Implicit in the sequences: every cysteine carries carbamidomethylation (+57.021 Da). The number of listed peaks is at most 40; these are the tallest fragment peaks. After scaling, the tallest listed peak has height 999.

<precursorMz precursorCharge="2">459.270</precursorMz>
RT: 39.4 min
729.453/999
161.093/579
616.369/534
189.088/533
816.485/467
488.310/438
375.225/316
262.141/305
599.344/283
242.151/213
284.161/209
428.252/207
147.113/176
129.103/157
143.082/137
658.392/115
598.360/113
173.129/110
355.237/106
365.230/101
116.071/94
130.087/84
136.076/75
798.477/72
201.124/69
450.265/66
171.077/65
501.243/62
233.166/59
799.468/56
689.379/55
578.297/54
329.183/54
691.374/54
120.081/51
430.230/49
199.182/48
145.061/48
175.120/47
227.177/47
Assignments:
- y1+ +K, 147.11
- y2+ +D, 262.14
- y3+ +L, 375.23
- y4+ +I, 488.31
- y5+ +Q, 616.37
- y6+ +L, 729.45
- y6++, 365.23
- y7+ +S, 816.49
- b2+ +TS, 189.09
- b4+ +LQ, 430.23
- y1-H2O+, 129.10
- y1-NH3+, 130.09
- y5-H2O+, 598.36
- y5-NH3+, 599.34
- y7-H2O+, 798.48
- b2-H2O+, 171.08
- b3-H2O+, 284.16
- a2+, 161.09
- prec-H2O++, 450.27
- int(SL-CO), 173.13
- int(IL-CO), 199.18
- int(SL), 201.12
- int(IL), 227.18
- int(LQ), 242.15
- int(SLQ), 329.18
- int(LQI), 355.24
Best candidate: TSLQILDK (almost certain)
Theoretical neutral mass: 916.5229 Da; Matched intensity: 85%; Protein match: Ribitol-5-phosphate xylosyltransferase 1 (RXYLT1, Q9Y2B1); Taxon: Homo sapiens; Observed mass: 916.525 Da; Order taken from the database: none

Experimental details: The biological source of the sample is Homo sapiens. The peptides result from digestion with trypsin. These are HCD spectra.